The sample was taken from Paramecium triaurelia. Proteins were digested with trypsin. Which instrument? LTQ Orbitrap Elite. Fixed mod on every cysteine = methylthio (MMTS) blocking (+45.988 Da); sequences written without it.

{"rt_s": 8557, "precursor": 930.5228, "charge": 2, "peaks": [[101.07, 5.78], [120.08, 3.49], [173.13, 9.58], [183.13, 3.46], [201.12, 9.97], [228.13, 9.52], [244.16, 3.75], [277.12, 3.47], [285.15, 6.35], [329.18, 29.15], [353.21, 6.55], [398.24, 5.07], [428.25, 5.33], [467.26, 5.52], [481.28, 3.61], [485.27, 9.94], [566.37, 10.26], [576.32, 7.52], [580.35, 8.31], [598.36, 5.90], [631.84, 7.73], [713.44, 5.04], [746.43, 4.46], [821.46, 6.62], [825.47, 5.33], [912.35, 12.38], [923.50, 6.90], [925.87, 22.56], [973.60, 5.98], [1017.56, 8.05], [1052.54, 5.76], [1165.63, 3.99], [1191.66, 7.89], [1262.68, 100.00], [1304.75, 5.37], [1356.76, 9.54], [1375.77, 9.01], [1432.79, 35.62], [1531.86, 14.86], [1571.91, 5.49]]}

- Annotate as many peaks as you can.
  576.32,y5
923.50,y8 +YAI
1052.54,y9 +E
1165.63,y10 +L
1262.68,y11 +P
631.84,y11++
1375.77,y12 +L
1432.79,y13 +G
1531.86,y14 +V
201.12,b2 +TV
329.18,b3 +Q
428.25,b4 +V
485.27,b5 +G
598.36,b6 +L
821.46,y15-H2O++
467.26,b5-H2O
580.35,b6-H2O
173.13,a2
228.13,int VQ
285.15,int QVG
398.24,int QVGL

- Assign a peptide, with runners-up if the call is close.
  TVQVGLPLEYAISGWVK, strong

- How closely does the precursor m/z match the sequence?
  The expected m/z is 930.5169, making the error +6.3 ppm.

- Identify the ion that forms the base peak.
  m/z 1262.68 is due to y11, that is, the last 11 residues (PLEYAISGWVK), charge 1+.

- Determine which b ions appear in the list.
  b2, b3, b4, b5 and b6.

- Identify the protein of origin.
  Uncharacterized protein (POCTA_138.1.T0150358, A0A8S1SXG9, Paramecium octaurelia), residues 3455 to 3471 (other genes whose proteins hold it: 1).